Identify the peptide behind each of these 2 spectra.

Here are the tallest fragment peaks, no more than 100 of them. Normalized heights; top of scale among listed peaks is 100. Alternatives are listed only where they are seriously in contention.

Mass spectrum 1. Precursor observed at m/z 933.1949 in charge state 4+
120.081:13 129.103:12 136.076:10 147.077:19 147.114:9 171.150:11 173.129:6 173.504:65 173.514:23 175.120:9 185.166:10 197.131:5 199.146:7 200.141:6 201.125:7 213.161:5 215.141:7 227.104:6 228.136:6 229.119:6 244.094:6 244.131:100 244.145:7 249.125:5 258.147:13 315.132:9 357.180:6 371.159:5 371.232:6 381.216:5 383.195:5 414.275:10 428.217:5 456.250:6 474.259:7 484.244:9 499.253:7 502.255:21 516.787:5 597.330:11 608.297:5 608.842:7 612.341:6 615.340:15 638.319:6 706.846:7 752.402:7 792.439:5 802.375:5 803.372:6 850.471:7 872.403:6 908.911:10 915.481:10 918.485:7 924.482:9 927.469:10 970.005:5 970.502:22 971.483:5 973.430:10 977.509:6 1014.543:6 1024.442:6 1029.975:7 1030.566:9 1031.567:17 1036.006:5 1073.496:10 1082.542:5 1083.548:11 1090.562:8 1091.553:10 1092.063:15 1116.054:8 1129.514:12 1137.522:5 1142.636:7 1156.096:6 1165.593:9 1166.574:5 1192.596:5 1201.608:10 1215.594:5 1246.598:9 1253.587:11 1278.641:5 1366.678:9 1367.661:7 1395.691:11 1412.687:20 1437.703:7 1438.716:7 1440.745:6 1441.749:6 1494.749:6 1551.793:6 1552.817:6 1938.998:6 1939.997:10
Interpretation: VVEDDKVSLDDLQQSIEEDEDHVQSTDIAAMQK
Est. probability: 90%
Alternatives: none in contention
Modified residues: none | Intensity explained: 12% | Order not shown by the fragments: E3-D11, L12-Q13, E18-Q32
Annotation: 129.10 [y1-H2O] | 147.11 [y1] | 171.15 [a2] | 199.15 [b2] | 258.15 [y2-NH3] | 608.30 [b11(2+)] | 908.91 [y16(2+)] | 973.43 [y17(2+)] | 1029.98 [y18(2+)] | 1073.50 [y19(2+)] | 1082.54 [b10-H2O] | 1137.52 [y20(2+)] | 1215.59 [b11] | 1438.72 [b13-H2O]

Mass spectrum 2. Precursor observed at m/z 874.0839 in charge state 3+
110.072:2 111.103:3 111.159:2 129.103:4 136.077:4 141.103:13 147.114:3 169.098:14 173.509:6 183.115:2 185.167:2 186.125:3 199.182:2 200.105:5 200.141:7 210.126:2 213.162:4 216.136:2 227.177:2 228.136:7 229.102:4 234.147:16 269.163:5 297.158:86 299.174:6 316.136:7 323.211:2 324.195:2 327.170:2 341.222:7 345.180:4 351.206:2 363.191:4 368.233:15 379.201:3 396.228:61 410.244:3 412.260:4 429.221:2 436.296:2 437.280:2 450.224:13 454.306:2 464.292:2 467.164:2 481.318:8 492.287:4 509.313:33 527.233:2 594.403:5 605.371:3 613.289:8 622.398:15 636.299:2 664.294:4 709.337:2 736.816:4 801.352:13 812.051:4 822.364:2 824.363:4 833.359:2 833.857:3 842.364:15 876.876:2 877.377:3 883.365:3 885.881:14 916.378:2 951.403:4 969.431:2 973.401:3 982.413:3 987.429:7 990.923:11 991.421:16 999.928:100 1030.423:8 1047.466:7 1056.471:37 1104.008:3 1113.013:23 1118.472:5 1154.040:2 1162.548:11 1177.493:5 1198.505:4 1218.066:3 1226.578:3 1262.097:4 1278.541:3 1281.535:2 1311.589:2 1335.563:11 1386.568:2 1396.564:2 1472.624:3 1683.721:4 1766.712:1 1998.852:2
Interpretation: PAQVILPMSPNHGTFGGDGMYSESK
Est. probability: 99%
Alternatives: none in contention
Modified residues: none | Intensity explained: 90% | Order not shown by the fragments: P10-N11, G19-M20
Annotation: 110.07 [Imm-H] | 129.10 [y1-H2O] | 136.08 [Imm-Y] | 141.10 [a2] | 147.11 [y1] | 169.10 [b2] | 185.17 [internal VI-CO] | 199.18 [internal IL-CO] | 200.11 [internal AQ] | 200.14 [internal QV-CO] | 213.16 [internal VI] | 216.14 [y2-H2O] | 227.18 [internal IL] | 228.14 [internal QV] | 229.10 [internal PM] | 234.15 [y2] | 269.16 [a3] | 297.16 [b3] | 299.17 [internal AQV] | 316.14 [internal PMS] | 341.22 [internal QVI] | 345.18 [y3-H2O] | 363.19 [y3] | 368.23 [a4] | 379.20 [b4-NH3] | 396.23 [b4] | 412.26 [internal AQVI] | 429.22 [internal LPMS] | 450.22 [y4] | 454.31 [internal QVIL] | 467.16 [internal DGMY] | 481.32 [a5] | 492.29 [b5-NH3] | 509.31 [b5] | 527.23 [internal PMSPN] | 594.40 [a6] | 605.37 [b6-NH3] | 613.29 [y5] | 622.40 [b6] | 664.29 [internal PMSPNH] | 736.82 [y14(2+)] | 801.35 [y7] | 833.36 [y16-H2O(2+)] | 833.86 [y16-NH3(2+)] | 842.36 [y16(2+)] | 876.88 [y17-H2O(2+)] | 877.38 [y17-H2O(2+) isotope] | 885.88 [y17(2+)] | 916.38 [y8] | 951.40 [y18(2+)] | 973.40 [y9] | 990.92 [y19-H2O(2+)] | 991.42 [y19-NH3(2+)] | 999.93 [y19(2+)] | 1030.42 [y10] | 1047.47 [y20-H2O(2+)] | 1056.47 [y20(2+)] | 1104.01 [y21-H2O(2+)] | 1113.01 [y21(2+)] | 1154.04 [y22-NH3(2+)] | 1162.55 [y22(2+)] | 1177.49 [y11] | 1218.07 [y23-NH3(2+)] | 1226.58 [y23(2+)] | 1262.10 [y24(2+)] | 1278.54 [y12] | 1335.56 [y13] | 1472.62 [y14] | 1683.72 [y16] | 1998.85 [y19]

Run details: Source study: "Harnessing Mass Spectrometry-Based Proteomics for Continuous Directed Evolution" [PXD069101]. The sample material stems from Saccharomyces cerevisiae. The sample: method: nano C18 LC, Orbitrap Fusion DDA, label-free. Digestion of the proteins employed trypsin. Ions fragmented via HCD.